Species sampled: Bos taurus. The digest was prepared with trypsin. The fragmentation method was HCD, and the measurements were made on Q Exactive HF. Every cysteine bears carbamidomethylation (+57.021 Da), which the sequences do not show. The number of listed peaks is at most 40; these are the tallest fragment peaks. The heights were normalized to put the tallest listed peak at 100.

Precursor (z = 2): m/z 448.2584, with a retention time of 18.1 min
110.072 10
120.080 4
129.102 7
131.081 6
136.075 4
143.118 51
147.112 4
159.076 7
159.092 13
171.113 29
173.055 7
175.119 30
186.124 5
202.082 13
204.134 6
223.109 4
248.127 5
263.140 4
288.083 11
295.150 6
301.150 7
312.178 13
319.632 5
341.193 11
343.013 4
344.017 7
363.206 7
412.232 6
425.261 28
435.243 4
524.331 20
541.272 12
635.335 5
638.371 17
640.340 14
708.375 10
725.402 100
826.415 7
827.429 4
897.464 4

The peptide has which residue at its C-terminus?
Arginine, written R.

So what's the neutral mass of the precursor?
894.502 Da, which is the difference m/z − 1.00728 multiplied by 2.

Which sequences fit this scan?
1) AVSNVIHR - 99%

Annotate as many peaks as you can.
immonium H 110.072, a(2) 143.118, b(2) 171.113, y(1) 175.119, int. SN 202.082, y(2)-NH3 295.150, int. VSN 301.150, y(2) 312.178, y(6)++ 363.206, y(3) 425.261, y(4) 524.331, y(5) 638.371, y(6)-NH3 708.375, y(6) 725.402

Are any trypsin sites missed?
Zero.

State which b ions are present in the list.
b2.